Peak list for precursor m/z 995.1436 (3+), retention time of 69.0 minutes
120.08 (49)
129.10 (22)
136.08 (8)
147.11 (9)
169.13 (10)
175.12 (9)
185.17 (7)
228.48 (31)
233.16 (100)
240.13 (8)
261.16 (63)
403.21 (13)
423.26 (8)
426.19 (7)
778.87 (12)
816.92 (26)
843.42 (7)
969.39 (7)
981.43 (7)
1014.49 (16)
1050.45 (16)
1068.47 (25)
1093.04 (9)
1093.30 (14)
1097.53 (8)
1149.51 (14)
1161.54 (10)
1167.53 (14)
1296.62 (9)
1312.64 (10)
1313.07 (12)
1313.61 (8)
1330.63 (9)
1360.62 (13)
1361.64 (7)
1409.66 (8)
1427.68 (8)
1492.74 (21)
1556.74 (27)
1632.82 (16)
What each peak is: 147.11 -> y1 +K, 423.26 -> y3 +YL, 843.42 -> y6 +YQE, 1014.49 -> y8 +GN, 1360.62 -> y11 +AQM(+15.99), 1556.74 -> y13 +PV, 778.87 -> y13 2+, 261.16 -> b2 +FI, 1427.68 -> b13, 129.10 -> y1-H2O, 1097.53 -> y9-CH4SO, 1296.62 -> y11-CH4SO, 1492.74 -> y13-CH4SO, 1409.66 -> b13-H2O, 233.16 -> a2, 120.08 -> immonium F, 136.08 -> immonium Y
Best match: FIVGQDEDSLHSVPVAQM(+15.99)GNYQEYLK
Confidence: probable, 90%
Monoisotopic mass: 2982.4069 Da
Precursor neutral mass: 2982.409 Da
Stretches of unproven order: F1-I2, V3-V13, P14-V15, A16-M18, G19-N20, Y21-E23, Y24-L25

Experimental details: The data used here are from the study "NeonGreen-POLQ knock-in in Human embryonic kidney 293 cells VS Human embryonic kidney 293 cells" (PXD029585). The sample was sourced from Homo sapiens. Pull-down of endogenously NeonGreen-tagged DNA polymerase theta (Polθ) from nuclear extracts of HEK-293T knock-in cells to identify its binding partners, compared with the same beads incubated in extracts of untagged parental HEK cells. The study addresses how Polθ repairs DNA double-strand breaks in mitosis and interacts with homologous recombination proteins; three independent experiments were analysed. Conditions of this sample: strain: HEK-293T; material: nuclear extract; extract: mNeonGreen-Trap immunoprecipitation. Enzymatic digestion was performed using trypsin. Recorded with HCD fragmentation (instrument: Orbitrap Exploris 480).